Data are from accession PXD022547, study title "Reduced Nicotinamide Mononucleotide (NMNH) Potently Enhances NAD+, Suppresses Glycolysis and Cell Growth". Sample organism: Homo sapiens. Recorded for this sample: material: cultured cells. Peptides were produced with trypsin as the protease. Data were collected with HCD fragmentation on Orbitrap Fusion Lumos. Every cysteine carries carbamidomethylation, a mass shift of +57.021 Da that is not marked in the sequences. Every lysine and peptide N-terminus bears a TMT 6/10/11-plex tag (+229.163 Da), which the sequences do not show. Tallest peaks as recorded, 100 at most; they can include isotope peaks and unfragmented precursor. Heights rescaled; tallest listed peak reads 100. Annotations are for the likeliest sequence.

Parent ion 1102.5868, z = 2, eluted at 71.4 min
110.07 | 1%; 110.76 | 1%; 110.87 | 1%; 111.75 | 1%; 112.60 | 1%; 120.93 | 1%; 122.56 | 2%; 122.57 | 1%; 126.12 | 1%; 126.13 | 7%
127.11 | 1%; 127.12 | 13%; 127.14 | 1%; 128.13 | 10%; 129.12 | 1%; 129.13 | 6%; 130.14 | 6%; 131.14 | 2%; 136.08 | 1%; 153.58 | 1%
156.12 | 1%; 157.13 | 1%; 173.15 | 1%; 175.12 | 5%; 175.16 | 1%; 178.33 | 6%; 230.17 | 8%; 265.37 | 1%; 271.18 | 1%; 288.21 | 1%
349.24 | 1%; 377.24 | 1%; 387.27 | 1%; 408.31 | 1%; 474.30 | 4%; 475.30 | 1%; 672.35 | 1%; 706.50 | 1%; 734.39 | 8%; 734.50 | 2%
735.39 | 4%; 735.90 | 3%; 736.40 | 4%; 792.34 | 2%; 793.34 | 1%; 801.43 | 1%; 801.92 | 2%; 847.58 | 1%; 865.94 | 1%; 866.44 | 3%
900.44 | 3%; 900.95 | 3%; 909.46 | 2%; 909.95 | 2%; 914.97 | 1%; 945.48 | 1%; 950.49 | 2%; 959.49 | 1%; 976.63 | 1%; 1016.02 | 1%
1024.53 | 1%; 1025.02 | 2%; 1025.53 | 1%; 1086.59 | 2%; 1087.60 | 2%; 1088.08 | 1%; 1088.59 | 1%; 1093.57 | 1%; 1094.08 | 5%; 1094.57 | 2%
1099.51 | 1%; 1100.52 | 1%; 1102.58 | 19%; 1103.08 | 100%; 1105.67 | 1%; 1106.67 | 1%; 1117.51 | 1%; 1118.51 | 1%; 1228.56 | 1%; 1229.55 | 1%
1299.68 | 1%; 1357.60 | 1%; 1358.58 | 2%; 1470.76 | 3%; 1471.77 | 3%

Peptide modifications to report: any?
Modifications to report: none.

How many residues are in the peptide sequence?
The peptide is 14 residues long.

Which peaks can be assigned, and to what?
175.12 = y1, 288.21 = y2, 387.27 = y3, 474.30 = y4, 734.39 = y6, 1099.51 = y9, 1228.56 = y10, 1357.60 = y11, 377.24 = b1, 734.50 = b2, 847.58 = b3, 976.63 = b4, 1105.67 = b5, 1470.76 = b8, 801.43 = b9++, 865.94 = b10++, 909.46 = b11++, 271.18 = y2-NH3, 900.44 = b11-H2O++, 950.49 = b12-NH3++, 349.24 = a1, 706.50 = a2, 1093.57 = precursor-H2O++, 1094.08 = precursor-NH3++, 136.08 = imm. Y, 230.17 = cleaved tag, 126.12 = tag reporter, 126.13 = tag reporter, 127.12 = tag reporter, 128.13 = tag reporter, 129.13 = tag reporter, 130.14 = tag reporter, 131.14 = tag reporter, 475.30 = y4 isotope, 735.39 = y6 isotope, 900.95 = b11-H2O++ isotope, 909.95 = b11++ isotope, 1100.52 = y9 isotope, 1106.67 = b5 isotope, 1471.77 = b8 isotope

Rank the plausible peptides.
FKLEESYDMESVLR [near certain]

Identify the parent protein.
Serpin B6 (SERPINB6, P35237), residues 274 to 287.

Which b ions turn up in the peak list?
b1, b2, b3, b4, b5, b8, b9, b10 and b11.

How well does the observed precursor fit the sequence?
Calc. m/z 1102.5873, error -0.5 ppm.

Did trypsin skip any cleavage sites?
1, namely after K2.